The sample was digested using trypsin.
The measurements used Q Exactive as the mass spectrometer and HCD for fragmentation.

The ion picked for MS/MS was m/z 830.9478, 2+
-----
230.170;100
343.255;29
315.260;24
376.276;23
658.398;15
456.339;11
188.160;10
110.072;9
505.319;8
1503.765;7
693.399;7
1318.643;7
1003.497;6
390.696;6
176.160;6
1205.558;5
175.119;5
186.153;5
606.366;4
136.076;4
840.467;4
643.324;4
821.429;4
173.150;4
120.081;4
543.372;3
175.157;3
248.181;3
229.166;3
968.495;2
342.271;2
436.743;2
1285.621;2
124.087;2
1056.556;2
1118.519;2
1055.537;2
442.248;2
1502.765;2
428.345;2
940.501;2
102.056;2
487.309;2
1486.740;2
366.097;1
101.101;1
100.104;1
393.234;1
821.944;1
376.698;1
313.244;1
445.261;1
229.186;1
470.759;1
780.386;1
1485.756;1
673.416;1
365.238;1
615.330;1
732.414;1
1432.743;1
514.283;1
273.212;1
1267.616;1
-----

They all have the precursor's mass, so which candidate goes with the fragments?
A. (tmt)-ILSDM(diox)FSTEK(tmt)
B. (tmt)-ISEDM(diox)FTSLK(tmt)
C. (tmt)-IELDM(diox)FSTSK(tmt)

A. Matching b and y ions: 17 for A, 4 for B and 4 for C.

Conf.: good
Annotated peaks: 102.06 [immonium E]; 120.08 [immonium F]; 230.17 [tag ion]; 315.26 [a1]; 343.26 [b1]; 366.10 [int SDM(diox)]; 376.28 [y1]; 428.35 [a2]; 456.34 [b2]; 487.31 [y2-H2O]; 505.32 [y2]; 543.37 [b3]; 606.37 [y3]; 658.40 [b4]; 693.40 [y4]; 821.43 [b5]; 821.94 [parent-H2O(2+)]; 840.47 [y5]; 940.50 [a6]; 968.50 [b6]; 1003.50 [y6]; 1055.54 [b7]; 1118.52 [y7]; 1205.56 [y8]; 1267.62 [b9-H2O]; 1285.62 [b9]; 1318.64 [y9]